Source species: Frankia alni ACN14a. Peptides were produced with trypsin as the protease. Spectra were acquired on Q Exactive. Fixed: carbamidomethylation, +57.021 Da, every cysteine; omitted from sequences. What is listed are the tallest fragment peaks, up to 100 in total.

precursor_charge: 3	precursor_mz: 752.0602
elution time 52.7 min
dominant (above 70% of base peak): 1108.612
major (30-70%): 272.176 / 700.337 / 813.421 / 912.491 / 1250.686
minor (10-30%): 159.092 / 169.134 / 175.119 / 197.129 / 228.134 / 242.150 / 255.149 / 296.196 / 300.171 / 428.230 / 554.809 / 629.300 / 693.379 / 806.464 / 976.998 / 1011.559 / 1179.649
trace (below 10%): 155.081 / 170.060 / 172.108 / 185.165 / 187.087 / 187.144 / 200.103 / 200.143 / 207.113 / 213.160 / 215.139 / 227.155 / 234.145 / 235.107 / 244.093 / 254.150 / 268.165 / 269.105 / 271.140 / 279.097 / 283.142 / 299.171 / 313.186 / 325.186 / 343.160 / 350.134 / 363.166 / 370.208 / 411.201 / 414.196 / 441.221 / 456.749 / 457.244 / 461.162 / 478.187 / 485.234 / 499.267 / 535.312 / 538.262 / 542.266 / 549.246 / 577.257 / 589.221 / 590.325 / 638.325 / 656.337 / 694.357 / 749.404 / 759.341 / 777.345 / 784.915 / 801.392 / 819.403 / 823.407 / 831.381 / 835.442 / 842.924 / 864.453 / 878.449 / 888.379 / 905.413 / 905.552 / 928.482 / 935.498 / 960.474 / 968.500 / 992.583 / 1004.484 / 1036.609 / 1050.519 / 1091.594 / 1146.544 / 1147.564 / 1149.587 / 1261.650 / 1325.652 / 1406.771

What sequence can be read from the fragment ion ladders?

The precursor m/z of 752.0602 at charge 3+ translates to a neutral mass of 2253.159 Da.

y fragments, read from the C-terminus, starting with one water and one proton (19.018):
y1 175.119: +156.101 = R
y3 441.221: +266.102 = possibly E + H
y4 542.266: +101.045 = T
y5 629.300: +87.034 = S
y6 700.337: +71.037 = A
y7 813.421: +113.084 = L/I
y8 912.491: +99.070 = V
y9 1011.559: +99.068 = V
y10 1108.612: +97.053 = P
y11 1179.649: +71.037 = A
y12 1250.686: +71.037 = A
y(n) 1406.771: +156.085 = possibly R, or G + V
Subtract the last y ion from the whole peptide (MH+): 847.40 = a gap, not read here

b series, N-terminal end first, starting from the mass of a proton (1.007):
b2 300.171: +299.164 = possibly L/I + W
b3 428.230: +128.059 = Q
b4 499.267: +71.037 = A
b(n) 905.413: +406.146 = a gap, not read here
b(n) 1004.484: +99.071 = V

The complement of y 1406.771 lies 349.14 from b 499.267: possibly W + Y
The complement of y 1406.771 lies 57.01 from b 905.413: G

These singly charged ions give only part of the sequence: <gap 299.164>QA<gap 349.14>GVAAPVVLAST<gap 266.102>R. Each L may be isoleucine.

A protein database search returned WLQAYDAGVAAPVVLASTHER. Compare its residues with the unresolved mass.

299.164: WL, 299.163 by calculation
349.14: YDA, 349.127 by calculation
266.102: HE, 266.102 by calculation
Whole peptide: calculated 2253.154 Da, measured 2253.159.

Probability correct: 0.99
Assignments:
175.119,y1 +R
441.221,y3 +HE
542.266,y4 +T
629.300,y5 +S
700.337,y6 +A
813.421,y7 +L
912.491,y8 +V
456.749,y8++
1011.559,y9 +V
1108.612,y10 +P
554.809,y10++
1179.649,y11 +A
590.325,y11++
1250.686,y12 +A
1406.771,y14 +GV
878.449,y17++ +YDA
300.171,b2 +WL
428.230,b3 +Q
499.267,b4 +A
905.413,b8
1004.484,b9 +V
1091.594,y10-NH3
411.201,b3-NH3
759.341,b6-H2O
1325.652,b13-NH3
272.176,a2
169.134,internal PV-CO
185.165,internal VL-CO
197.129,internal PV
207.113,internal AY-CO
213.160,internal VL
228.134,internal AGV
235.107,internal AY
242.150,internal LQ
244.093,internal DAG
268.165,internal APV
279.097,internal YD
296.196,internal PVV
299.171,internal AGVA
313.186,internal LQA
343.160,internal DAGV
350.134,internal AYD
363.166,internal QAY
159.092,imm(W)
Further peaks fit a co-eluting peptide: QAAGSAVAYLGDTM(+15.99)VLSATTVSK [z=3] - b2 200.103, y2 234.145, b3 271.140, y5 535.312, b8 656.337, y7 693.379, y8 806.464, b9 819.403